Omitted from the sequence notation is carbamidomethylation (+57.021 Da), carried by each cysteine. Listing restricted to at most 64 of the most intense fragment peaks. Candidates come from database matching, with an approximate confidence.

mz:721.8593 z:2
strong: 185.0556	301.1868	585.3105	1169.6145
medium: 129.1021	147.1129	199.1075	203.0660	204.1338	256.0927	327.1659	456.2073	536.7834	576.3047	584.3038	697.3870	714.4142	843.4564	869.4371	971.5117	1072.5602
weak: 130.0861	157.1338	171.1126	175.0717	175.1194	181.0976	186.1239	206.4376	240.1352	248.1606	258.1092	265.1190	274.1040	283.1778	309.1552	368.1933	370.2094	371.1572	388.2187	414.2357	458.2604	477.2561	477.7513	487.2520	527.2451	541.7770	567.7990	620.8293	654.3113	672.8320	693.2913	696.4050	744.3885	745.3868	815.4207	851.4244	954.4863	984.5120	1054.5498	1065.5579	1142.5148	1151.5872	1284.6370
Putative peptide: DSAPTQEKPTSPGK - confident, 99%
Theoretical neutral mass: 1441.7049 Da | Precursor mass error: -0.6 ppm | Explained intensity: 81% | Bonds covered: 10 of 13 | From protein: Sorbin and SH3 domain-containing protein 1 (SORBS1, Q9BX66) | Residues: 340-353 | Taxon: Homo sapiens | Observed mass: 1441.704 Da | Residues the ladder does not order: D1-S2, K8-T10
Fragment assignments: 301.1868 -> y3, 585.3105 -> y11^2, 185.0556 -> b2-18, 1169.6145 -> y11, 256.0927 -> b3-18, 129.1021 -> y1-18, 1072.5602 -> y10, 203.0660 -> b2, 536.7834 -> y10^2, 714.4142 -> y7, 843.4564 -> y8, 584.3038 -> PTQEK internal, 456.2073 -> PTQE internal, 199.1075 -> PT internal, 204.1338 -> y2, 576.3047 -> y11-18^2, 327.1659 -> PTQ internal, 147.1129 -> y1, 697.3870 -> y7-17, 971.5117 -> y9, 309.1552 -> PTQ-18 internal, 171.1126 -> PT-28 internal, 620.8293 -> y12^2, 388.2187 -> y4, 130.0861 -> y1-17, 175.0717 -> a2, 954.4863 -> y9-17, 186.1239 -> y2-18, 477.7513 -> y9-17^2, 696.4050 -> y7-18, 370.2094 -> y4-18, 283.1778 -> y3-18, 371.1572 -> b4, 414.2357 -> KPTS internal, 487.2520 -> TQEK internal, 274.1040 -> b3, 1054.5498 -> y10-18, 477.2561 -> y9-18^2, 258.1092 -> QE internal, 181.0976 -> PT-18 internal

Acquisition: Species: Homo sapiens. Sample conditions: clinical group: histologically normal; time: adult; material: urinary bladder; extract: basic reversed-phase peptide fractionation; method: basic reversed-phase fractionation, LTQ Orbitrap Elite; fraction: 10. Acquired with HCD fragmentation.